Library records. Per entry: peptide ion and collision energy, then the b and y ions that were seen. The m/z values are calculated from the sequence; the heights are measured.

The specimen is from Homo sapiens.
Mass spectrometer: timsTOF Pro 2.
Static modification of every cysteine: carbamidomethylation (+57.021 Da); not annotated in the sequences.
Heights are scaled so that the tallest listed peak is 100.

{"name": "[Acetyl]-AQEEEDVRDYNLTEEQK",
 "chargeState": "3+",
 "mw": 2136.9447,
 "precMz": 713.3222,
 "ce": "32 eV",
 "MZ": [242.114,404.214,500.199,533.257,557.736,634.304,648.315,696.289,697.849,747.388,755.363,803.355,819.884,843.337,861.431,867.876,884.405,948.927,999.438,1012.956,1114.465],
 "int": [40,100,63,47,77,42,83,82,47,50,42,78,58,50,77,43,60,63,68,68,93],
 "assignment": ["b2","y3","b4","y4","b9^2","y5","y10^2","b11^2","y11^2","y6","y12^2","b13^2","y13^2","b7","y7","b14^2","y14^2","y15^2","b8","y16^2","b9"]}

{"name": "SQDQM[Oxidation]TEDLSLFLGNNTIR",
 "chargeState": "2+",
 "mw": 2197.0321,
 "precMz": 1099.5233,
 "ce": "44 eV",
 "MZ": [389.251,606.219,617.337,674.358,787.442,934.510,951.336,1047.595,1151.452],
 "int": [100,61,57,56,63,14,33,51,46],
 "assignment": ["y3","b5","y5","y6","y7","y8","b8","y9","b10"]}

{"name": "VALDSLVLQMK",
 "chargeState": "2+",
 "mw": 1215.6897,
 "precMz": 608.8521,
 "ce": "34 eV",
 "MZ": [406.212,519.296,618.364,731.448,818.480,933.507,1046.591,1117.629],
 "int": [66,58,100,85,70,72,23,25],
 "assignment": ["y3","y4","y5","y6","y7","y8","y9","y10"]}

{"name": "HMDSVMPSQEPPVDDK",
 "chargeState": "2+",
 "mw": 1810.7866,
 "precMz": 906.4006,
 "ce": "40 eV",
 "MZ": [377.167,384.134,570.234,573.288,670.341,701.275,798.327,1014.474,1111.527,1142.460],
 "int": [55,73,27,45,100,45,52,27,91,50],
 "assignment": ["y3","b3","b5","y5","y6","b6","b7","y9","y10","b10"]}

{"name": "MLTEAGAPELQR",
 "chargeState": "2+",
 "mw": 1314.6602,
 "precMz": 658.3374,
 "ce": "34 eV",
 "MZ": [245.132,346.180,416.262,475.222,545.304,546.259,603.281,642.357,674.318,713.394,770.416,841.453,970.495,1071.543],
 "int": [37,29,13,23,25,27,22,100,14,28,44,41,27,15],
 "assignment": ["b2","b3","y3","b4","y4","b5","b6","y5","b7","y6","y7","y8","y9","y10"]}

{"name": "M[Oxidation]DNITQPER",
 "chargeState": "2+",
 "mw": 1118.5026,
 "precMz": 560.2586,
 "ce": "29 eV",
 "MZ": [263.070,377.113,401.214,490.197,529.273,591.244,630.321,719.303,743.405,857.448,972.474],
 "int": [28,53,31,15,15,28,100,26,43,30,43],
 "assignment": ["b2","b3","y3","b4","y4","b5","y5","b6","y6","y7","y8"]}

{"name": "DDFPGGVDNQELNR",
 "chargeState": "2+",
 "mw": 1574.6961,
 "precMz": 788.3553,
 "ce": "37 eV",
 "MZ": [289.162,378.130,402.246,475.182,531.289,532.204,659.347,688.294,773.390,803.321,888.417,1044.507,1101.528,1198.581],
 "int": [25,100,50,43,40,26,11,38,27,38,33,34,24,40],
 "assignment": ["y2","b3","y3","b4","y4","b5","y5","b7","y6","b8","y7","y9","y10","y11"]}

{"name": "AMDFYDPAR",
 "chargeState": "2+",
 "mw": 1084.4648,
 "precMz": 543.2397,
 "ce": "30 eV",
 "MZ": [318.112,343.209,458.236,621.299,768.367,883.394],
 "int": [32,47,30,39,100,38],
 "assignment": ["b3","y3","y4","y5","y6","y7"]}

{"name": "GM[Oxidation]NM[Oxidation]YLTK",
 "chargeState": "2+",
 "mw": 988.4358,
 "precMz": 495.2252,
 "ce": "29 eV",
 "MZ": [248.160,319.107,361.245,524.308,629.206,671.343,785.386],
 "int": [91,14,69,51,28,51,100],
 "assignment": ["y2","b3","y3","y4","b5","y5","y6"]}

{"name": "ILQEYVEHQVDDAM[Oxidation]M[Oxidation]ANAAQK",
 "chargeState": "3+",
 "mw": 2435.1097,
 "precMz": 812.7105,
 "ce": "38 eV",
 "MZ": [227.175,346.208,355.234,375.184,448.702,484.220,484.277,531.289,599.247,602.326,620.322,647.340,677.836,749.361,770.868,781.340,844.385,895.396,896.396,967.434,976.927,1010.443,1012.510,1041.449,1082.460,1105.478,1197.487],
 "int": [60,37,13,30,82,100,41,54,63,34,25,67,34,48,65,61,57,48,14,30,14,31,33,63,16,33,46],
 "assignment": ["b2","y3","b3","y7^2","y8^2","y9^2","b4","y5","y11^2","y6","b10^2","b5","b11^2","y7","b13^2","y14^2","b14^2","y16^2","y8","y9","y17^2","b17^2","b8","y18^2","y10","y19^2","y11"]}